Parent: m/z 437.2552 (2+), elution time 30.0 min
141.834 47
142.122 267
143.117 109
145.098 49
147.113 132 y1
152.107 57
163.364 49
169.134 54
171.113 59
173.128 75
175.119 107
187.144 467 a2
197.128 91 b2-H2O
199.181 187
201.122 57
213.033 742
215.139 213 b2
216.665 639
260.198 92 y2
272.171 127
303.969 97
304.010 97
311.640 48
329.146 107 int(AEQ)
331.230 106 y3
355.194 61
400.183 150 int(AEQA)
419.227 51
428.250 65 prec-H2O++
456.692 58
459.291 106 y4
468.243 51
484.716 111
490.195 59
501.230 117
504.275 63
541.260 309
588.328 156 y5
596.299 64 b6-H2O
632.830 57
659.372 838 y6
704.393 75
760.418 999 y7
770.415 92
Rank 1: ITAEQALK
ID confidence: strong
Chemical formula: C38H68N10O13
Cleavages seen: 7 of 7
Protein match: calcium/calmodulin-dependent protein kinase (camk2g1, A0A8M2B2E6)
Species: Danio rerio
Neutral mass: 872.496 Da
Stretches of unproven order: none

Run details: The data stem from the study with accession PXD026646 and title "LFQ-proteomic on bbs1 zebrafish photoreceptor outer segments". Species sampled: Danio rerio. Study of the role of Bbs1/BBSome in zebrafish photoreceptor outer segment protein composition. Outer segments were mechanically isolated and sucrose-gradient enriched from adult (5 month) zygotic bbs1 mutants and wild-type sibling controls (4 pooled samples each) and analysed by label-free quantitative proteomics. Sample details: material: photoreceptor outer segments (retina); genotype: wild type sibling; time: adult, 5 months; extract: sucrose gradient enriched outer segments. Proteolytic enzyme: trypsin. The mass spectrometer used was Q Exactive HF, with HCD as the fragmentation method.